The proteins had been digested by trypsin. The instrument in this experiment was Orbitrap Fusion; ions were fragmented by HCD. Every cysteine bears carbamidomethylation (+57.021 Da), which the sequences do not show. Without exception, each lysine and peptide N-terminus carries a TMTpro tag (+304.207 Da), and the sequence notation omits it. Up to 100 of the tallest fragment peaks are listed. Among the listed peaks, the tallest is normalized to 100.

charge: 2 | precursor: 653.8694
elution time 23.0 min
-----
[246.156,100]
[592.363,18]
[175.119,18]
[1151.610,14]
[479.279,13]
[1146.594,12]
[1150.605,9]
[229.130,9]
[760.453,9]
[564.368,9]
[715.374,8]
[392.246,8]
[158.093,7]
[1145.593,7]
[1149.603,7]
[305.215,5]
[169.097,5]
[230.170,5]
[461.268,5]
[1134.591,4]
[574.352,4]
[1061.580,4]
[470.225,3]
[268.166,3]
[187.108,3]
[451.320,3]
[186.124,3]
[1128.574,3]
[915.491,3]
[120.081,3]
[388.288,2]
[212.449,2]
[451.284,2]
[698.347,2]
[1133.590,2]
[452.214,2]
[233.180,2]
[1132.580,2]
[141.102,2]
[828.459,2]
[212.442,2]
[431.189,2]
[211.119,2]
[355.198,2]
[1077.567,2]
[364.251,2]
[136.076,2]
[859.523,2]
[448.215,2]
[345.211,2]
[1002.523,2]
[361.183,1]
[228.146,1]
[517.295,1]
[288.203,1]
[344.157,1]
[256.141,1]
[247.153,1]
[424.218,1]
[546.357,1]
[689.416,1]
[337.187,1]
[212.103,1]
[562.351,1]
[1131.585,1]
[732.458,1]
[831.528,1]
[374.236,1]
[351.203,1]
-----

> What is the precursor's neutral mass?
By the relation M = (m/z − 1.00728) × 2, M is 1305.724 Da.

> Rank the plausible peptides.
* SSLPAVSDAR (confidence 99%)

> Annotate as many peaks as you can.
141.10 [PA-CO internal]; 158.09 [y1-NH3]; 169.10 [PA internal]; 175.12 [y1]; 187.11 [VS internal]; 228.15 [y2-H2O]; 229.13 [y2-NH3]; 246.16 [y2]; 268.17 [PAV internal]; 305.22 [intact tag]; 344.16 [y3-NH3]; 355.20 [PAVS internal]; 361.18 [y3]; 364.25 [a1]; 392.25 [b1]; 431.19 [y4-NH3]; 448.22 [y4]; 451.28 [a2]; 461.27 [b2-H2O]; 470.23 [PAVSD internal]; 479.28 [b2]; 564.37 [a3]; 574.35 [b3-H2O]; 592.36 [b3]; 689.42 [b4]; 698.35 [y7-NH3]; 715.37 [y7]; 732.46 [a5]; 760.45 [b5]; 828.46 [y8]; 831.53 [a6]; 859.52 [b6]; 915.49 [y9]; 1061.58 [b8]

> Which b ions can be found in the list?
b1, b2, b3, b4, b5, b6 and b8.